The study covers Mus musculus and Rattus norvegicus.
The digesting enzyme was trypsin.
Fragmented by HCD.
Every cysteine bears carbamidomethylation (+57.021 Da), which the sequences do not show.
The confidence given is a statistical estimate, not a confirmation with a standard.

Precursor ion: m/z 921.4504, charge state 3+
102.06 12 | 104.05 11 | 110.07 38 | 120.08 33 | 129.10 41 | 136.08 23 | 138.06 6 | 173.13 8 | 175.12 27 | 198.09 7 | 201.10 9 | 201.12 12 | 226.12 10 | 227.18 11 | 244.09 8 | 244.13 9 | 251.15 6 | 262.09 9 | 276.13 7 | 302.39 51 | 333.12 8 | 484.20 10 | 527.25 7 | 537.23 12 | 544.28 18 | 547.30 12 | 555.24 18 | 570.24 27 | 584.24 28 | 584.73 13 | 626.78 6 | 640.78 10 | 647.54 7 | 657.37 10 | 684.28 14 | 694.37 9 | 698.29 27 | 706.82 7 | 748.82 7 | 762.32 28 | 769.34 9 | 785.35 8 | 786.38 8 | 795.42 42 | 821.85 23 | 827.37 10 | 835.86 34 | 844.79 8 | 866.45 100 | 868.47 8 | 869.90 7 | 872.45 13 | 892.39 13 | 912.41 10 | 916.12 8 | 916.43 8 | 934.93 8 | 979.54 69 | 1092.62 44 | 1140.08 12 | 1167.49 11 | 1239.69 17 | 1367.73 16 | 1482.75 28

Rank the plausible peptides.
[Gln->pyro-Glu]-QEDKAEAMSGHIDQFLIATFMQLR, probability 99%

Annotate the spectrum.
y7 866.45 | y8 979.54 | y9 1092.62 | y6 795.42 | immonium H 110.07 | b15++ 835.86 | immonium F 120.08 | b11++ 584.24 | y12 1482.75 | b14++ 762.32 | y1 175.12 | b13++ 698.29 | b5 555.24 | y10 1239.69 | y11 1367.73 | b6 684.28 | b11++ isotope 584.73 | b16++ 892.39 | y4 547.30 | y20++ 1140.08 | b5-H2O 537.23 | immonium E 102.06 | immonium M 104.05 | b11 1167.49 | LI internal 227.18 | b4 484.20 | b12++ 640.78 | DK internal 244.13 | y5 694.37 | DQ internal 244.09 | a5 527.25 | QF internal 276.13 | HI internal 251.15